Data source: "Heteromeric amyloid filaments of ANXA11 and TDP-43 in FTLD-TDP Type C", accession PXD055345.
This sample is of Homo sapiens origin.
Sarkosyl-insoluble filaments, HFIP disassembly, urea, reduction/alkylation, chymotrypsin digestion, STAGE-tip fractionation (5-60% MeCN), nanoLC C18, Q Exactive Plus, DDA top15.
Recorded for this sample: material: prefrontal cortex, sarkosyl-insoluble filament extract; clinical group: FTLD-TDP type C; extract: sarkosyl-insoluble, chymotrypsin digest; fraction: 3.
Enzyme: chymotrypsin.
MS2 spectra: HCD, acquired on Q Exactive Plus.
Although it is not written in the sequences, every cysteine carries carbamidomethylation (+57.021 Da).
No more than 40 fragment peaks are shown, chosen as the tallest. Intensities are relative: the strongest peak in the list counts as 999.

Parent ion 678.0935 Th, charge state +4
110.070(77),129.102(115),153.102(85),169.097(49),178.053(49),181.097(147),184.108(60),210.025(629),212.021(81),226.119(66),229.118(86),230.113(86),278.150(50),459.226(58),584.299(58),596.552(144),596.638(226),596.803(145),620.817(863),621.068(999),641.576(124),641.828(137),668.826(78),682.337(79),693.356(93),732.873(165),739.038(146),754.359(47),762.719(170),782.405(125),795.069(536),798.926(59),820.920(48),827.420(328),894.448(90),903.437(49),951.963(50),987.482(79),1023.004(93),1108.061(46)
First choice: AGTPPAGLAADSHVKICQRAEGAERF (0.90)
Chemical formula: C115H185N37O37S
Error: -0.1 ppm
Intensity explained: 65%
Bond coverage: 12 of 25
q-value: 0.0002
Species: Homo sapiens
Order taken from the database: A1-T3, G7-L8, S12-H13, I16-A23, E24-F26
Peak annotations: 110.07 imm H; 226.12 y3++; 230.11 b3; 596.64 y15+++; 620.82 y23++++; 621.07 y23++++ M+1; 668.83 y11++; 682.34 y18+++; 732.87 y12++; 739.04 y20+++; 762.72 y21+++; 782.41 y13++; 795.07 y22+++; 827.42 y23+++; 894.45 y15++; 951.96 y16++; 987.48 y17++; 1023.00 y18++; 1108.06 y20++